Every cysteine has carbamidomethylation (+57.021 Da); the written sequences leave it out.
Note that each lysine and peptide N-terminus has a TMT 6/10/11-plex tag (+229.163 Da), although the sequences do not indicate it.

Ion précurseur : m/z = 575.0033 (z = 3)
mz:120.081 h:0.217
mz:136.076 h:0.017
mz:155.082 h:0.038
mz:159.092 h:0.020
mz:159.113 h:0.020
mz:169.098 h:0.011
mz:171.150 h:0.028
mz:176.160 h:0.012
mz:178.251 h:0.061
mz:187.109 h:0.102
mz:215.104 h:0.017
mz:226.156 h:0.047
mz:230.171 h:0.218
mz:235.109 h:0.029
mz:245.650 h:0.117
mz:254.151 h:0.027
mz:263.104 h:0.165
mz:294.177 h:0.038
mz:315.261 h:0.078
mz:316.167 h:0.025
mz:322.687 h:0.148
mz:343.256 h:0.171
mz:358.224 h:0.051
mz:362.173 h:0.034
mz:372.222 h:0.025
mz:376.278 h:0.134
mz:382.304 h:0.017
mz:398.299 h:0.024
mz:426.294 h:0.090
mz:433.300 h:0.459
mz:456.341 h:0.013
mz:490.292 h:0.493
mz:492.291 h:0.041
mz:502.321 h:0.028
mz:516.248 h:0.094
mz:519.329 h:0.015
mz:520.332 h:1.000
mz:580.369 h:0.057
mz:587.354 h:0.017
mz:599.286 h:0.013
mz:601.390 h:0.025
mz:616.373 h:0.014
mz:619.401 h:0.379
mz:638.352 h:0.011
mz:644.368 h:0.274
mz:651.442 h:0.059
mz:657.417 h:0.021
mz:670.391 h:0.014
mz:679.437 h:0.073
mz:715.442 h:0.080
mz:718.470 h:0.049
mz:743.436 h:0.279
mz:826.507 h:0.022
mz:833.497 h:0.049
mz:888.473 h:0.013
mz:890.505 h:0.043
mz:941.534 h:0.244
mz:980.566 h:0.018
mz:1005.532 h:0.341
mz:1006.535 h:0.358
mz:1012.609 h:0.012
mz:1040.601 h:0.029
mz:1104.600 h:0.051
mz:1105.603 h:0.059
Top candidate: IM[+15.9949]PGVFDVVSGK (0.99)
Modifications: oxidation on M2
Chemical formula: C73[13C]8H133N15[15N]2O21S
Calculated monoisotopic mass: 1721.9792 Da
Mass error: +5.2 ppm
Cleavages seen: 10 of 11
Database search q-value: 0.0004
From protein: Polysaccharide biosynthesis protein CapD (Dhaf_4505, B8FWK8)
Precursor neutral mass: 1721.988 Da
Interpreted peaks: {"F immonium": 120.08, "internal PG": 155.08, "internal VS-CO": 159.11, "internal VS-H2O": 169.10, "internal VS": 187.11, "internal DV": 215.10, "tag ion": 230.17, "internal FD-CO": 235.11, "internal PGV": 254.15, "internal FD": 263.10, "a1": 315.26, "b1": 343.26, "internal VFD": 362.17, "y1": 376.28, "b2-CH4SO": 426.29, "y2": 433.30, "b2": 490.29, "y3-H2O": 502.32, "internal PGVFD": 516.25, "y3": 520.33, "b4-CH4SO": 580.37, "y4-H2O": 601.39, "a4": 616.37, "y4": 619.40, "b4": 644.37, "b5-CH4SO": 679.44, "a5": 715.44, "y5": 718.47, "b5": 743.44, "b6-CH4SO": 826.51, "y6": 833.50, "b6": 890.51, "b7-CH4SO": 941.53, "y7": 980.57, "b7": 1005.53, "b7 M+1": 1006.54, "b8-CH4SO": 1040.60, "b8": 1104.60, "b8 M+1": 1105.60}

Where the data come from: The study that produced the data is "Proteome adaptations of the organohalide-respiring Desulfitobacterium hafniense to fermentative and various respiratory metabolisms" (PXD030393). Sampled organism(s): Desulfitobacterium hafniense DCB-2. Recorded for this sample: strain: DCB-2; material: cells; extract: OFF-Gel peptide fraction; fraction: 06. For digestion, trypsin was used. Instrument and fragmentation method: Orbitrap Fusion Lumos, HCD.